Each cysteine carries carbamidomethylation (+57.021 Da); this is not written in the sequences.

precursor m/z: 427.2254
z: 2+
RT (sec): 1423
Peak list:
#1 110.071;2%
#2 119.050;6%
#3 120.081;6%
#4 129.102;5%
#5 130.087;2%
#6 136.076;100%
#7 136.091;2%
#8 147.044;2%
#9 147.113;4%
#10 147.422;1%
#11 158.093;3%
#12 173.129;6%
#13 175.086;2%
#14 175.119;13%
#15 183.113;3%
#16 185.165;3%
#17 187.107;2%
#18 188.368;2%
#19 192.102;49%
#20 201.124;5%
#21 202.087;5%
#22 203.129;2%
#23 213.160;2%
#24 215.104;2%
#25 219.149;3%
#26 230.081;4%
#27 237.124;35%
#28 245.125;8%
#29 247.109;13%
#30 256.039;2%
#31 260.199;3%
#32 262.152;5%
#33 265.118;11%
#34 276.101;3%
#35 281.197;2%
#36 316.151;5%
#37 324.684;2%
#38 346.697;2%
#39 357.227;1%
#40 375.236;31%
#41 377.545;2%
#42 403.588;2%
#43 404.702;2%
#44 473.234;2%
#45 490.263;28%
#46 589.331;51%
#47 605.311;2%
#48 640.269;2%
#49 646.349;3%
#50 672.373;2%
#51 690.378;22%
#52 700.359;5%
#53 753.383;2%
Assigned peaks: 136.08 = Y immonium; 589.33 = y5; 237.12 = a2; 375.24 = y3; 490.26 = y4; 690.38 = y6; 175.12 = y1; 247.11 = b2-H2O; 265.12 = b2; 245.13 = y2-NH3; 173.13 = internal TV-CO; 316.15 = internal TVD; 262.15 = y2; 201.12 = internal TV; 158.09 = y1-NH3; 183.11 = internal TV-H2O; 473.23 = y4-NH3; 215.10 = internal VD; 672.37 = y6-H2O; 187.11 = internal VD-CO; 357.23 = y3-H2O
Candidate: YTVDLSR
Confidence: 0.99
Calculated mass: 852.4341 Da | Intensity explained: 72% | Bond coverage: 6 of 6 | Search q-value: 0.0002 | Taxon: Salmo salar | Measured neutral mass: 852.436 Da

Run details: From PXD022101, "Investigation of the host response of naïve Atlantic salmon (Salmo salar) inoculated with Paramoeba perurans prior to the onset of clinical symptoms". The sample is from Salmo salar. The sample: material: blood serum. Proteins were subjected to digestion with trypsin. Fragmentation was carried out by HCD, with Q Exactive as the instrument.